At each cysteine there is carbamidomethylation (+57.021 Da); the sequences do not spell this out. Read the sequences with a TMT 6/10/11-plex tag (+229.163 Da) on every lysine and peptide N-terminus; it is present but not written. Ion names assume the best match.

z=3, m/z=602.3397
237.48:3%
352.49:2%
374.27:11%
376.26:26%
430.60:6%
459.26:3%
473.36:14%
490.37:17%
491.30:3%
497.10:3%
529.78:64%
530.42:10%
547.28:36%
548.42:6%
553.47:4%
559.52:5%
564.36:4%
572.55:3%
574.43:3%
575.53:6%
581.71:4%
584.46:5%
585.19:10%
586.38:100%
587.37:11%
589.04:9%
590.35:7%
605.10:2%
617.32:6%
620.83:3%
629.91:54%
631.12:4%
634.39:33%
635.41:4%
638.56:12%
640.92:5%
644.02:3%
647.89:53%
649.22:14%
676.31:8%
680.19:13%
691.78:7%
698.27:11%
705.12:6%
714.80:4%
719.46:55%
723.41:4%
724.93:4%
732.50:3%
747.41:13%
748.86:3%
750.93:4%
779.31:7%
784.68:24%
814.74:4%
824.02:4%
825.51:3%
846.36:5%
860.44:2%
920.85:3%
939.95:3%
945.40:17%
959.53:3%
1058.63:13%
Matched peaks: y5^2+ (374.27) | y1 (376.26) | b7^2+ or y2-NH3 (473.36) | y2 (490.37) | y2 isotope (491.30) | b8^2+ (529.78) | y3 (547.28) | y3 isotope (548.42) | b9^2+ (586.38) | y4-NH3 (617.32) | b10^2+ (629.91) | y4 (634.39) | y4 isotope (635.41) | b11-H2O^2+ (649.22) | y5 (747.41) | b6 (846.36) | y6 (860.44) | b7 (945.40) | y7 (959.53) | b8 (1058.63)
Likeliest peptide: EISDGDVIISGNK
ID confidence: 99%
Also possible: none in contention
Mods: only the fixed ones
Error: -0.6 ppm
Matched intensity: 56%
From protein: Epidermal growth factor receptor (EGFR, P00533)
Location: 455-467
Observed mass: 1803.997 Da
Order taken from the database: E1-D6

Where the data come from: Sample: Homo sapiens. Sample details: fraction: 17. Digestion protease: trypsin. Note that the data were acquired on Orbitrap Fusion Lumos with CID fragmentation. The fragment scans are low resolution (about ±0.5 m/z).